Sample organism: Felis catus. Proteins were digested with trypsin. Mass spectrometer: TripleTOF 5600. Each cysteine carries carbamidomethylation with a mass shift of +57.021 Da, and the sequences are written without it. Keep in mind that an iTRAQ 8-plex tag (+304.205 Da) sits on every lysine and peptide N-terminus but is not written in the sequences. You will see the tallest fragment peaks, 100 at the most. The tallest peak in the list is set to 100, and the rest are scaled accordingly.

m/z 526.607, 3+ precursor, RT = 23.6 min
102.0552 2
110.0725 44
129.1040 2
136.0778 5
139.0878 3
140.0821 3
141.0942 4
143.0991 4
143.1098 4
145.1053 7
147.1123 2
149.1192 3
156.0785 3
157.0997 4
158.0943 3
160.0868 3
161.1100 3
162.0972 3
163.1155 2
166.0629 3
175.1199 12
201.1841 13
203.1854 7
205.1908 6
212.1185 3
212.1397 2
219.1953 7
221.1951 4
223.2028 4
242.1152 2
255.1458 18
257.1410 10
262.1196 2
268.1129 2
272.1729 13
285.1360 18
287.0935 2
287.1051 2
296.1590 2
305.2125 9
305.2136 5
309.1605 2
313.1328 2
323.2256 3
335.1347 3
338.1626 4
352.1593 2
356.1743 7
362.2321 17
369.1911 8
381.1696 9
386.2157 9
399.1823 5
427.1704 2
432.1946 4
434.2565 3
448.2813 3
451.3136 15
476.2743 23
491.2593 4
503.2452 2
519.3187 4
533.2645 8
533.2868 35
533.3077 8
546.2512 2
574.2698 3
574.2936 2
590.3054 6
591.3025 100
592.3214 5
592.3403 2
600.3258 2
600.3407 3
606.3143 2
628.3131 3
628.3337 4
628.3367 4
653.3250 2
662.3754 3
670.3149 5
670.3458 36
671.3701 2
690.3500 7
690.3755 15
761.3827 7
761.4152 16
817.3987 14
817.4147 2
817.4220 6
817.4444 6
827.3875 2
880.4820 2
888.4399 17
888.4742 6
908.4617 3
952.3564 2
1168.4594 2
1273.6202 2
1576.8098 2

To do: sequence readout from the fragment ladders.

The precursor, m/z 526.607 with charge state 3+, has neutral mass 1576.799 Da.

The y ions, taken from the C-terminus, build up from water plus a proton (19.018):
y1 175.1199: +156.1021 = R
y2 272.1729: +97.0530 = P
y3 386.2157: +114.0428 = N
y4 533.2868: +147.0711 = F
y5 670.3458: +137.0590 = H
y6 817.4147: +147.0689 = F
y7 888.4399: +71.0252 = A
Subtracting the last y ion from MH+: 689.37 = an unresolved gap

Start at 1.007 (a proton) and follow the b series from the N-terminus:
b1 362.2321: +361.2248 = G with the terminal +304.21
b2 476.2743: +114.0422 = N
b3 591.3025: +115.0282 = D
b4 690.3755: +99.0730 = V
b5 761.4152: +71.0397 = A

The peptide GNDVAFHFNPR is the match, with a theoretical mass of 1576.805 Da.

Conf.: very strong, 99%
Peak identities: 110.0725: H immonium; 158.0943: y1-NH3; 175.1199: y1; 255.1458: y2-NH3; 257.1410: int(FH-CO); 262.1196: int(FN); 272.1729: y2; 285.1360: int(FH); 305.2136: cleaved tag; 356.1743: int(AFH); 362.2321: b1; 369.1911: y3-NH3; 386.2157: y3; 399.1823: int(HFN); 448.2813: a2; 476.2743: b2; 503.2452: int(AFHF); 533.2868: y4; 546.2512: int(FHFN); 574.2698: b3-NH3; 591.3025: b3; 653.3250: y5-NH3; 662.3754: a4; 670.3458: y5; 690.3755: b4; 761.4152: b5; 817.4147: y6; 888.4399: y7